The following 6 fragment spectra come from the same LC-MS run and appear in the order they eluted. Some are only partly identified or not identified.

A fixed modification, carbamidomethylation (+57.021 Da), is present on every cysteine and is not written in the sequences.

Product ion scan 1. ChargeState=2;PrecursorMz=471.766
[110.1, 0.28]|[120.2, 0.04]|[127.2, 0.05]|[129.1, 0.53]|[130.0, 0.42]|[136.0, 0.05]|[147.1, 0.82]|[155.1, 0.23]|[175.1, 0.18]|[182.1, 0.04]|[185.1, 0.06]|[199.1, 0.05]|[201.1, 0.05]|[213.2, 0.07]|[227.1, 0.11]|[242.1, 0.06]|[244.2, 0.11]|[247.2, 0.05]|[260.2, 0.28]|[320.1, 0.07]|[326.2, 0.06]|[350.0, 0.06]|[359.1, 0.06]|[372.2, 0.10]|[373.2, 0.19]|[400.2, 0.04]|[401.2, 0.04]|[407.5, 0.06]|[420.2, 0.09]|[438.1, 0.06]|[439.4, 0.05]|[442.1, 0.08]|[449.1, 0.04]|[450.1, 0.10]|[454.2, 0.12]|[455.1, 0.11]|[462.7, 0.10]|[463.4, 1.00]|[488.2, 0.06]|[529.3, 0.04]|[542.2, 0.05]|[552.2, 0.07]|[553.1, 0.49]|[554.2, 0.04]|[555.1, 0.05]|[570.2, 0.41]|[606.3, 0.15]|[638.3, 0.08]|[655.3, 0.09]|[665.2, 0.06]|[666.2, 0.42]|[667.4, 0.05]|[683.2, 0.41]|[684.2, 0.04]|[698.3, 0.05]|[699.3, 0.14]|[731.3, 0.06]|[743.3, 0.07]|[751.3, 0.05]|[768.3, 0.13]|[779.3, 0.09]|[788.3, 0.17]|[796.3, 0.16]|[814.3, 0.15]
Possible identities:
* [+26.0157]-KGNEDLLK (0.90)
PTMs: an acetaldehyde adduct on the N-terminus
Share of listed intensity explained: 53%
Bond coverage: 7 of 7
Peak identities:
* 127.2 = a_1
* 129.1 = y_1-H2O
* 147.1 = y_1
* 155.1 = b_1
* 242.1 = y_2-H2O
* 260.2 = y_2
* 326.2 = b_3
* 373.2 = y_3
* 438.1 = b_4-NH3
* 462.7 = precursor-H2O²⁺
* 488.2 = y_4
* 542.2 = a_5
* 552.2 = b_5-H2O
* 553.1 = b_5-NH3
* 554.2 = b_5-NH3 13C
* 570.2 = b_5
* 655.3 = a_6
* 665.2 = b_6-H2O
* 666.2 = b_6-NH3
* 667.4 = b_6-NH3 13C
* 683.2 = b_6
* 684.2 = b_6 13C
* 731.3 = y_6
* 779.3 = b_7-NH3
* 788.3 = y_7
* 796.3 = b_7

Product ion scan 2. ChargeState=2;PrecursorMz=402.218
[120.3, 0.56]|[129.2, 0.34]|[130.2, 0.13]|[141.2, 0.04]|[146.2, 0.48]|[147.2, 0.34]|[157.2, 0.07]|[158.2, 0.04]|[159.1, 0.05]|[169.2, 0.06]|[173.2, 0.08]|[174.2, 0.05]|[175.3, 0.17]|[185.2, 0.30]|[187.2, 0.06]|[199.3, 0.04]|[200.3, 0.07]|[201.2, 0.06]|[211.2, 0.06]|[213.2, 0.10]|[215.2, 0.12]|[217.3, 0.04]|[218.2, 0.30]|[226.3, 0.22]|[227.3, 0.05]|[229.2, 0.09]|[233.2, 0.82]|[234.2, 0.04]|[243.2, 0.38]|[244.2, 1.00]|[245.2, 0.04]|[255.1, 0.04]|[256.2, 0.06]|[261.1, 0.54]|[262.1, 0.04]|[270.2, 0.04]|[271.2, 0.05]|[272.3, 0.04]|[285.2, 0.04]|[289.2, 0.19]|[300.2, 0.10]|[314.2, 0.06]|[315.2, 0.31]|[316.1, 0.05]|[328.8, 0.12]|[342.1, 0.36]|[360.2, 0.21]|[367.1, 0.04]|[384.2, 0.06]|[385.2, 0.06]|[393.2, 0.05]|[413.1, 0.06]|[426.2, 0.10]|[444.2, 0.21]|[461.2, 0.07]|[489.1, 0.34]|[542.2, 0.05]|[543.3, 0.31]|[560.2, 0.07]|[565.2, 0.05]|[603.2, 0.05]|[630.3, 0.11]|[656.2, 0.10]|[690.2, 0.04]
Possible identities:
* [+26.0157]-FSVEAPK (0.85)
* none of these (0.15)
PTMs: an acetaldehyde adduct on the N-terminus
Share of listed intensity explained: 53%
Bond coverage: 5 of 6
Peak identities:
* 120.3 = immonium F
* 233.2 = a_2
* 243.2 = b_2-H2O
* 244.2 = y_2
* 261.1 = b_2
* 315.2 = y_3
* 342.1 = b_3-H2O
* 360.2 = b_3
* 426.2 = y_4-H2O
* 444.2 = y_4
* 461.2 = a_4
* 489.1 = b_4
* 542.2 = b_5-H2O
* 543.3 = y_5
* 560.2 = b_5
* 630.3 = y_6

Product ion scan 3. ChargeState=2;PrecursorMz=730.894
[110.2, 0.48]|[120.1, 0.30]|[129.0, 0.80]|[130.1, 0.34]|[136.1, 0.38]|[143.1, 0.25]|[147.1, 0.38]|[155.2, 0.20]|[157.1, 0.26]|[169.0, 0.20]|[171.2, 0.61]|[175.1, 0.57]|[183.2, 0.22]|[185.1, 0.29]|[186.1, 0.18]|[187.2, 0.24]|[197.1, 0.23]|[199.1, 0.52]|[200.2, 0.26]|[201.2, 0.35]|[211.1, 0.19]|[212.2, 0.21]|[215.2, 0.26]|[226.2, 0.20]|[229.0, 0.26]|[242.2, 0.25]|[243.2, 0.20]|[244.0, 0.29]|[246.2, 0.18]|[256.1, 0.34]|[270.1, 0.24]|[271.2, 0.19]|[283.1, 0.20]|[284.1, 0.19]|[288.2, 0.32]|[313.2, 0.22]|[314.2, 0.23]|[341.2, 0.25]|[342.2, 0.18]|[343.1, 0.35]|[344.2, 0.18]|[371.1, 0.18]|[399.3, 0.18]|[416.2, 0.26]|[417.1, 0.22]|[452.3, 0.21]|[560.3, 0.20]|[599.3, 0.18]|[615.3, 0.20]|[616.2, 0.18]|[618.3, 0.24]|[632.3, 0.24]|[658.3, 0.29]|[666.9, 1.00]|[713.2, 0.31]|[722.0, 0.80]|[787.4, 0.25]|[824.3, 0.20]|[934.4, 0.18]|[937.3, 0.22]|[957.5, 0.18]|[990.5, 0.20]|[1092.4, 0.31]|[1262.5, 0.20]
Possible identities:
* KVLEM[+15.9949]VEAGAELR (0.85)
* none of these (0.15)
PTMs: oxidation on M5
Share of listed intensity explained: 24%
Bond coverage: 4 of 12
Peak identities:
* 157.1 = y_1-H2O
* 175.1 = y_1
* 211.1 = b_2-NH3
* 270.1 = y_2-H2O
* 288.2 = y_2
* 313.2 = a_3
* 341.2 = b_3
* 399.3 = y_3-H2O
* 452.3 = b_4-H2O
* 599.3 = b_5-H2O or y_6-NH3
* 666.9 = y_12²⁺
* 722.0 = precursor-H2O²⁺

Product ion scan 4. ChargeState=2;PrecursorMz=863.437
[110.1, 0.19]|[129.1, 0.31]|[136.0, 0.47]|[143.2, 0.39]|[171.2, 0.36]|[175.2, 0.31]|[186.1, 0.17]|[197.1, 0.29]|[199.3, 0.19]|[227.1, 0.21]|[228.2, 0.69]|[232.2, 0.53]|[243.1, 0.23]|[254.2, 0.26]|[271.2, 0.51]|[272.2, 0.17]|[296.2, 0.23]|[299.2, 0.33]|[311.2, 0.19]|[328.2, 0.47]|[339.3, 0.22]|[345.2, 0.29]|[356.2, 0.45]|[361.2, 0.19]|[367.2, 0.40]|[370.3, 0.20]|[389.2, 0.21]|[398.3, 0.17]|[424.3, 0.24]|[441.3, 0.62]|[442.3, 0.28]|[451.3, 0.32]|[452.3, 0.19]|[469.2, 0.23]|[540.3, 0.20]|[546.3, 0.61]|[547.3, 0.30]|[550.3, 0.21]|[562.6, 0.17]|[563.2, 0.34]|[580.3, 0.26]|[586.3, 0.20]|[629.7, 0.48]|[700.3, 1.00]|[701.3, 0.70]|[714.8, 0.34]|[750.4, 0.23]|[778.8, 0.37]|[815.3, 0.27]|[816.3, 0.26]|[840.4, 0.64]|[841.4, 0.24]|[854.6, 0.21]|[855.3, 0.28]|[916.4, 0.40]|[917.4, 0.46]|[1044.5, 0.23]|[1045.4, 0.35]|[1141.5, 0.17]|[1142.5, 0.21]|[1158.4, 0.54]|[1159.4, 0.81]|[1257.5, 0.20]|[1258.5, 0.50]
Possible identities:
* GLGAGLVNQTDHW[+31.9898]IGR (0.90)
PTMs: dioxidation on W13
Share of listed intensity explained: 41%
Bond coverage: 14 of 15
Peak identities:
* 110.1 = immonium H
* 143.2 = a_2
* 171.2 = b_2
* 175.2 = y_1
* 228.2 = b_3
* 232.2 = y_2
* 299.2 = b_4
* 328.2 = a_5 or y_3-NH3
* 345.2 = y_3
* 356.2 = b_5
* 441.3 = a_6
* 451.3 = b_6-H2O
* 469.2 = b_6
* 540.3 = a_7
* 550.3 = b_7-H2O
* 563.2 = y_4
* 700.3 = y_5
* 815.3 = y_6
* 854.6 = precursor-H2O²⁺
* 916.4 = y_7
* 1044.5 = y_8
* 1141.5 = y_9-NH3
* 1158.4 = y_9
* 1257.5 = y_10

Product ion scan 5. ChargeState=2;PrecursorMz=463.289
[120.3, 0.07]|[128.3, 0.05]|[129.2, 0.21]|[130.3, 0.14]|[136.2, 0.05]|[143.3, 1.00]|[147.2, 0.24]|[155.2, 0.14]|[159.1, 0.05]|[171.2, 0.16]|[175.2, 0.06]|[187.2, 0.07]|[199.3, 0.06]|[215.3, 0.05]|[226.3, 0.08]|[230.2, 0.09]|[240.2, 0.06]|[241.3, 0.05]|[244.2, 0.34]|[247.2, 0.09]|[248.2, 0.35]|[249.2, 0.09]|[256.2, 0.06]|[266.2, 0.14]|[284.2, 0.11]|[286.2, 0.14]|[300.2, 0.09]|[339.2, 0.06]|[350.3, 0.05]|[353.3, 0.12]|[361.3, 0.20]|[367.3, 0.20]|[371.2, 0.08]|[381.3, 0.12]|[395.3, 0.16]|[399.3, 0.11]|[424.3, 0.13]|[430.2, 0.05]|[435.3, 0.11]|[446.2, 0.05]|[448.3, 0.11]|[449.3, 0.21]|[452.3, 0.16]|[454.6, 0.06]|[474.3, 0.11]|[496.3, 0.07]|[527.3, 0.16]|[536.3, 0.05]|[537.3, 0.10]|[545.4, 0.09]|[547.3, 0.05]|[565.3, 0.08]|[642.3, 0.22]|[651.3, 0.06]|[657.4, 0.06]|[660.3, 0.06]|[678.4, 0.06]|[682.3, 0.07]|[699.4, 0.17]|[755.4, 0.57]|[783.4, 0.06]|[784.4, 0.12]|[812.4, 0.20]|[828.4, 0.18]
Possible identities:
* GILN[-17.0265]ALLTK (0.90)
PTMs: ammonia loss on N4
Share of listed intensity explained: 49%
Bond coverage: 7 of 8
Peak identities:
* 143.3 = a_2
* 147.2 = y_1
* 171.2 = b_2
* 230.2 = y_2-H2O
* 248.2 = y_2
* 256.2 = a_3
* 266.2 = b_3-H2O
* 284.2 = b_3
* 353.3 = a_4
* 361.3 = y_3
* 381.3 = b_4
* 424.3 = a_5
* 435.3 = b_5-NH3
* 452.3 = b_5
* 474.3 = y_4
* 545.4 = y_5
* 547.3 = b_6-H2O
* 565.3 = b_6
* 642.3 = y_6
* 678.4 = b_7
* 755.4 = y_7

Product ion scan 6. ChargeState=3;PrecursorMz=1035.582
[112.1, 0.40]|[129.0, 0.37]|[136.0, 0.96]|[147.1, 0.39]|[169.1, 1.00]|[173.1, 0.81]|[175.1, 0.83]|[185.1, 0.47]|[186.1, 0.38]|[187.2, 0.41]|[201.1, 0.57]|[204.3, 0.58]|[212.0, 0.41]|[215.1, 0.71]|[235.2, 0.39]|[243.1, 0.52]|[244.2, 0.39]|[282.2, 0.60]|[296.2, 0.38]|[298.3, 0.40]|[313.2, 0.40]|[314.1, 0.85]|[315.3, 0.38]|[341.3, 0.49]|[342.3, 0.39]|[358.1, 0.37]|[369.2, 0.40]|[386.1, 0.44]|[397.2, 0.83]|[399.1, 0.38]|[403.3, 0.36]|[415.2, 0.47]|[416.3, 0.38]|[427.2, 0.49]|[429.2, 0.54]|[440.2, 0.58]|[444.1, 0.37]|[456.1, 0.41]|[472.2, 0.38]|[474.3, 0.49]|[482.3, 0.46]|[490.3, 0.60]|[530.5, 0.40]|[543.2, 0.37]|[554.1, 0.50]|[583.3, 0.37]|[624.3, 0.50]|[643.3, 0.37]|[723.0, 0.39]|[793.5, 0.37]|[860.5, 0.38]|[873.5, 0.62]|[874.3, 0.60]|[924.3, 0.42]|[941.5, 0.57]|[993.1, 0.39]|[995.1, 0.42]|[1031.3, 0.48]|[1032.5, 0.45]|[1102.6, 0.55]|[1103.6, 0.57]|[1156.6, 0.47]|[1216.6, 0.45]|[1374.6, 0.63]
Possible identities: none found

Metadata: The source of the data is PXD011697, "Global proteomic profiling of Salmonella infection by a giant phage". The sample was prepared from Salmonella phage SPN3US. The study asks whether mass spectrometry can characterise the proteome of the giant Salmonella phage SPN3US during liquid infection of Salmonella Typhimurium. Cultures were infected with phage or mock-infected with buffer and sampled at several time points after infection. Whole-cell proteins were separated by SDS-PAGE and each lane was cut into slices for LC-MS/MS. Sample conditions: material: cells; medium: M9CA medium with glucose. Protease for the digest: trypsin. Mass spectrometer used: Orbitrap Fusion Lumos. MS2 resolution: low (0.5 m/z tolerance).